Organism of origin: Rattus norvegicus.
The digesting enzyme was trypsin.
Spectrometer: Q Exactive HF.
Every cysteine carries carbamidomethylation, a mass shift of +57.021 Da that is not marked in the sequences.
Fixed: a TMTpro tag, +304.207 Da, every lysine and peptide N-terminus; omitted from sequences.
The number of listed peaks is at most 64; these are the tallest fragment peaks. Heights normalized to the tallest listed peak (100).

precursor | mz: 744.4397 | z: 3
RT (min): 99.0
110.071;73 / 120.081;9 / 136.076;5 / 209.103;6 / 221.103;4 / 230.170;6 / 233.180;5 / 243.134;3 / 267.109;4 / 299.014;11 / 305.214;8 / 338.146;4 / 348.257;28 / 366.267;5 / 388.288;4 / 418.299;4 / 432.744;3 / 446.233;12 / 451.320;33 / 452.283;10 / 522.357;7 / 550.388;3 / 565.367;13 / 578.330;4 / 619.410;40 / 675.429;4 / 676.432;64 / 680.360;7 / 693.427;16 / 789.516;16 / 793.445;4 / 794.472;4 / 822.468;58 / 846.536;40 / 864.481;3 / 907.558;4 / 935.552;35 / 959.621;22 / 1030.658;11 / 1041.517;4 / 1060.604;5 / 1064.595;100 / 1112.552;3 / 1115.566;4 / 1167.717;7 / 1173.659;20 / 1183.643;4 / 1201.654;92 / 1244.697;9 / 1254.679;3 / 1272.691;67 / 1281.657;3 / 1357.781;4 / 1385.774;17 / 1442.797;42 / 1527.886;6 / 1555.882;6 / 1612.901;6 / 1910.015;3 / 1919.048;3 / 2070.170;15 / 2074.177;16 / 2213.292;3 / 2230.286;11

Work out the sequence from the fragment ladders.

The precursor at m/z 744.4397 with charge 3+ has a neutral mass of 2230.297 Da.

y series, C-terminal end first, starting from the mass of water plus a proton (19.018):
y1 451.320: +432.302 = K(+304.21)
y2 522.357: +71.037 = A
y3 619.410: +97.053 = P
y4 676.432: +57.022 = G
y5 789.516: +113.084 = L/I
y6 846.536: +57.020 = G
y7 959.621: +113.085 = L/I
y8 1030.658: +71.037 = A
y9 1167.717: +137.059 = H
End of the y ladder to MH+: 1063.59 = a gap, not read here

From a start of one proton (1.007), the b ions read from the N-terminal end:
b1 452.283: +451.276 = F with the terminal +304.21
b2 565.367: +113.084 = L/I
b3 693.427: +128.060 = Q
b4 822.468: +129.041 = E
b5 935.552: +113.084 = L/I
b6 1064.595: +129.043 = E
b7 1201.654: +137.059 = H
b8 1272.691: +71.037 = A
b9 1385.774: +113.083 = L/I
b10 1442.797: +57.023 = G
b11 1555.882: +113.085 = L/I
b12 1612.901: +57.019 = G
The last b ion falls 600.39 short of MH+ minus water, which corresponds to a gap, not read here

Result: FIQEIEHALGLGPAK, 2230.297 Da (calculated). Telling L from I takes more than these masses.

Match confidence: 99%
Interpreted peaks: 110.071 imm. H, 120.081 imm. F, 209.103 internal-HA, 243.134 internal-EI, 267.109 internal-EH, 305.214 intact tag, 338.146 internal-EHA, 451.320 y(1)+, 452.283 b(1)+, 522.357 y(2)+, 565.367 b(2)+, 619.410 y(3)+, 676.432 y(4)+, 693.427 b(3)+, 789.516 y(5)+, 794.472 a(4)+, 822.468 b(4)+, 846.536 y(6)+, 907.558 a(5)+, 935.552 b(5)+, 959.621 y(7)+, 1030.658 y(8)+, 1064.595 b(6)+, 1167.717 y(9)+, 1173.659 a(7)+, 1183.643 b(7)-H2O+, 1201.654 b(7)+, 1244.697 a(8)+, 1254.679 b(8)-H2O+, 1272.691 b(8)+, 1357.781 a(9)+, 1385.774 b(9)+, 1442.797 b(10)+, 1527.886 a(11)+, 1555.882 b(11)+, 1612.901 b(12)+